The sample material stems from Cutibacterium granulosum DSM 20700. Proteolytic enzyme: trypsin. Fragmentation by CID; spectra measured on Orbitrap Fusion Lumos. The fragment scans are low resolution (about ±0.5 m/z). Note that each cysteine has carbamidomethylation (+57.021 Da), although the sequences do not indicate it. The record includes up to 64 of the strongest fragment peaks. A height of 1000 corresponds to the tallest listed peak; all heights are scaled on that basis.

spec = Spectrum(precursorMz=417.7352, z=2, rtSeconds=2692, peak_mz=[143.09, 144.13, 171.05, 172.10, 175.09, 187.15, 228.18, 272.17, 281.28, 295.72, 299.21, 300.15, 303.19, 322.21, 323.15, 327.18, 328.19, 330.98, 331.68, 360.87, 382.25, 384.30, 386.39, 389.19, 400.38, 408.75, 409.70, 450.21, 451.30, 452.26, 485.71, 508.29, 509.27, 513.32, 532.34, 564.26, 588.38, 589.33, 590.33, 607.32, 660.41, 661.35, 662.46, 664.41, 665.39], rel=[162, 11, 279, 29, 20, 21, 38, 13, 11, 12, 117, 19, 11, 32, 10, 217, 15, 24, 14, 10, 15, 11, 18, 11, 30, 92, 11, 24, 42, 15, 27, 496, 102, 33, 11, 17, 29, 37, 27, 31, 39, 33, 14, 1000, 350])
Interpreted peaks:
175.09,y1 +R
322.21,y2 +F
508.29,y3 +W
607.32,y4 +V
664.41,y5 +G
171.05,b2 +AV
228.18,b3 +G
327.18,b4 +V
513.32,b5 +W
660.41,b6 +F
589.33,y4-H2O
143.09,a2
299.21,a4
408.75,precursor-H2O++
509.27,y3 isotope
665.39,y5 isotope
Possible sequences: {"AVGVWFR": "99%"}
Bonds covered: 5 of 6 | Protein: cAMP factor (H641_03053, U1FCU7) | Residues: 227-233 | Order not shown by the fragments: A1-V2